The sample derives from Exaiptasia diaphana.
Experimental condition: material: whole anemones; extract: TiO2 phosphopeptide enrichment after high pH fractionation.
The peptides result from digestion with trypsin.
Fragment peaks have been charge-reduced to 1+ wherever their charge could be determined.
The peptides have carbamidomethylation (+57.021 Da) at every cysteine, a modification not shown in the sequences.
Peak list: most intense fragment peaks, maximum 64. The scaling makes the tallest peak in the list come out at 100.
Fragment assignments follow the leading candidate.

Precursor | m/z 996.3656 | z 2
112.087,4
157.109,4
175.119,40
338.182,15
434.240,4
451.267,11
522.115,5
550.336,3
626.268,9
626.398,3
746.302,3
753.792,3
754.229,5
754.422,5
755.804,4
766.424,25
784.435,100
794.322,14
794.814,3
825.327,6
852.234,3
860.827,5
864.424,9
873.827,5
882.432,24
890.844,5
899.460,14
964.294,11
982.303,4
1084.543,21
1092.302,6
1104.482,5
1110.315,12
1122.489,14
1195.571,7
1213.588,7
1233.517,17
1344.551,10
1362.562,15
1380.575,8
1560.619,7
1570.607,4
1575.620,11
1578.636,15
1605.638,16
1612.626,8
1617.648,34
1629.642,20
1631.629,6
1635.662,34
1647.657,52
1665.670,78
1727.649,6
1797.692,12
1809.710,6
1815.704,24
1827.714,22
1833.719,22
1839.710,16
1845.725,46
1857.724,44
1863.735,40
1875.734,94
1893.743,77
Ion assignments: 175.119 is y1 +R | 338.182 is y2 +Y | 451.267 is y3 +L | 550.336 is y4 +V | 784.435 is y6 +SF | 899.460 is y7 +D | 1084.543 is y9 +GQ | 1213.588 is y10 +E | 157.109 is y1-H2O | 434.240 is y3-NH3 | 766.424 is y6-H2O | 882.432 is y7-NH3 | 1195.571 is y10-H2O | 112.087 is immonium R-NH3
Candidate peptides:
1. ADS(ph)S(ph)EEEGQDSFVLYR | 0.99
Modified residues: phosphorylation on S3 and phosphorylation on S4 | Chemical formula: C77H116N20O38P2 | Calculated monoisotopic mass: 1990.7235 Da | Matched intensity: 24% | From protein: Protein farnesyltransferase/geranylgeranyltransferase type-1 subunit alpha (A0A913WSC6) | Residues: 2-17 | Organism: Exaiptasia diaphana | Observed mass: 1990.717 Da | Stretches of unproven order: A1-E6, G8-Q9, S11-F12